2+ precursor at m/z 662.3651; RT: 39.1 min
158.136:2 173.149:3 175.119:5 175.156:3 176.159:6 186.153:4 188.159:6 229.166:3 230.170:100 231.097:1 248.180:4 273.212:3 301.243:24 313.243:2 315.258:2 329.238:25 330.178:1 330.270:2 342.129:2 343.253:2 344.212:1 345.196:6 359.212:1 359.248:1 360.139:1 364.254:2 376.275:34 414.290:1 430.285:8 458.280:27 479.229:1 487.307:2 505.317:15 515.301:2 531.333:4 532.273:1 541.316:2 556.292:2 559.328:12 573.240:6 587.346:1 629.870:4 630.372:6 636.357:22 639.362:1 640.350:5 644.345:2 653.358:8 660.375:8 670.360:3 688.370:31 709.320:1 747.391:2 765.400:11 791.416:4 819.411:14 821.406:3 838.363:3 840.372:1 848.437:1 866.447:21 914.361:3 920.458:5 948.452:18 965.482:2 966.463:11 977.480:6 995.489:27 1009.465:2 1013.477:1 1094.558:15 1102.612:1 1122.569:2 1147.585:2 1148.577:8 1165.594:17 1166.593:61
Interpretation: [TMT6plex]-VETEMEK[TMT6plex] 99%
Mods: a TMT 6/10/11-plex tag on the N-terminus and a TMT 6/10/11-plex tag on K7
Calculated mass: 1322.7157 Da
Precursor error: -0.1 ppm
Bond coverage: 6 of 6
Neutral mass: 1322.716 Da
Order not fixed by the main ion series: none
Assigned peaks:
ion	m/z
y1	376.275
y2	505.317
y3	636.357
y4	765.400
y5	866.447
y6	995.489
b1	329.238
b2	458.280
b3	559.328
b4	688.370
b5	819.411
b6	948.452
y1-NH3	359.248
y2-H2O	487.307
y4-H2O	747.391
y5-H2O	848.437
y6-H2O	977.480
b3-H2O	541.316
b4-H2O	670.360
a1	301.243
a2	430.285
a3	531.333
a4	660.375
a5	791.416
a6	920.458
p-H2O^2	653.358
int. ET	231.097
int. ETE-H2O	342.129
int. ETE	360.139
tag ion	230.170

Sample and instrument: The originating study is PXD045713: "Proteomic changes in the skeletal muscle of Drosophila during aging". The sample is from Drosophila melanogaster. Conditions of this sample: run type: fraction series; strain: w1118; material: thorax (skeletal muscle), male; mixed conditions: age 1 week and 8 weeks; fraction: 2. Protein digestion was performed with trypsin. Tandem mass spectra were obtained on Orbitrap Fusion by means of HCD fragmentation.